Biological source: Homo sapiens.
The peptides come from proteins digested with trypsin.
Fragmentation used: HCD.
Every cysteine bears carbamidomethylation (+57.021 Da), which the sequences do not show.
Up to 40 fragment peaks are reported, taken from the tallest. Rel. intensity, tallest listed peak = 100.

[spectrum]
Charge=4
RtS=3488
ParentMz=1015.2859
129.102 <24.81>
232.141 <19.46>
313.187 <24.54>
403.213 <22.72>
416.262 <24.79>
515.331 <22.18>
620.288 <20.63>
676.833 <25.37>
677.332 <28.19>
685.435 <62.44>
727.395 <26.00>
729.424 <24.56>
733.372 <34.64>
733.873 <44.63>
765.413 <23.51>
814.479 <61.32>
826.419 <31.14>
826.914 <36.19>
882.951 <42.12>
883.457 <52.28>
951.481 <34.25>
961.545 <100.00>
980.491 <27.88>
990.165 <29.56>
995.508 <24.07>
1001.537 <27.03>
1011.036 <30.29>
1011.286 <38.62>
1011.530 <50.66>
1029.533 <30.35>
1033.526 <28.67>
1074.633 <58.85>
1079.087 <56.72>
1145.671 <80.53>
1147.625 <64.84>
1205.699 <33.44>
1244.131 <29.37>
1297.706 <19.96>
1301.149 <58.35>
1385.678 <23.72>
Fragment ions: 232.14 [y2 +GR], 416.26 [y4 +AI], 515.33 [y5 +V], 685.44 [y7 +GL], 814.48 [y8 +E], 961.55 [y9 +F], 1074.63 [y10 +L], 1145.67 [y11 +A], 729.42 [y14^2 +PSK], 1079.09 [y22^2], 1147.63 [y23^2 +H], 765.41 [y23^3], 620.29 [b10^2], 676.83 [b11^2 +L], 733.37 [b12^2 +I], 826.42 [b13^2 +W], 882.95 [b14^2 +L], 951.48 [b15^2 +H], 1029.53 [b17^2 +GV], 1244.13 [b22^2], 1301.15 [b23^2 +N], 995.51 [b27^3], 1011.04 [parent-NH3^4], 313.19 [PSK internal], 677.33 [b11^2+i], 733.87 [b12^2+i], 826.91 [b13^2+i], 883.46 [b14^2+i], 1011.29 [parent-NH3^4+i], 1011.53 [parent-NH3^4+2i]
Best candidate: SYQEHGHRMLLIWLHGVATAGENPSKALFEGLVAIGR
Confidence: 90%
Modified residues: none | Chemical formula: C183H285N53O50S | Calculated mass: 4057.1109 Da | Share of listed intensity explained: 82% | Bond coverage: 17 of 36 | Source protein: Ankyrin repeat and death domain-containing protein 1A (ANKDD1A, Q495B1) | Location: 454-490 | Protein's organism: Homo sapiens